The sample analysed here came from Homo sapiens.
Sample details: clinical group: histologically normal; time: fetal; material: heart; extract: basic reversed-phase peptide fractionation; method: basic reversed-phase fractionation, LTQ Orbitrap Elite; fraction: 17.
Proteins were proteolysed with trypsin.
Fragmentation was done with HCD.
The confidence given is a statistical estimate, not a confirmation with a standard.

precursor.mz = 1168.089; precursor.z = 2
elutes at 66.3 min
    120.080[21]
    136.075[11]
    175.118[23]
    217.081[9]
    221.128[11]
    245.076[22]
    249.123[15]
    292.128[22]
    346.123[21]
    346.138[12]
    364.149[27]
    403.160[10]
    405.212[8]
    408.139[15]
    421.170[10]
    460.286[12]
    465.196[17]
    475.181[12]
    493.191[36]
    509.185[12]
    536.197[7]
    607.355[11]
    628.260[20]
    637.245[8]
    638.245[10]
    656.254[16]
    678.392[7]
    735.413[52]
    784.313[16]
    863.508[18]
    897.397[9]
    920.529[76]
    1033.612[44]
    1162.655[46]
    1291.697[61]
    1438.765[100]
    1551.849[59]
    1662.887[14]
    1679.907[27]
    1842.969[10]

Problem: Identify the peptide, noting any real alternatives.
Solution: FTDEYQLFEELGKGAFSVVR
How sure: 0.99

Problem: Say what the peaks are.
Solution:
175.118	y1
460.286	y4
607.355	y5
678.392	y6
735.413	y7
863.508	y8
920.529	y9
1033.612	y10
1162.655	y11
1291.697	y12
1438.765	y13
1551.849	y14
1679.907	y15
1842.969	y16
249.123	b2
364.149	b3
493.191	b4
656.254	b5
784.313	b6
897.397	b7
1662.887	y15-NH3
346.138	b3-H2O
475.181	b4-H2O
638.245	b5-H2O
221.128	a2
465.196	a4
628.260	a5
217.081	internal-TD
245.076	internal-DE
292.128	internal-YQ
346.123	internal-TDE
403.160	internal-EYQ-H2O
405.212	internal-YQL
408.139	internal-DEY
421.170	internal-EYQ
509.185	internal-TDEY
536.197	internal-DEYQ
120.080	Imm-F
136.075	Imm-Y

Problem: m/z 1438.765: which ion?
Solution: Peak at m/z 1438.765, assigned y13: the last 13 residues (FEELGKGAFSVVR), charge 1+.

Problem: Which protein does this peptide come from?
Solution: Calcium/calmodulin-dependent protein kinase type II subunit delta (CAMK2D, Q13557), residues 10 to 29.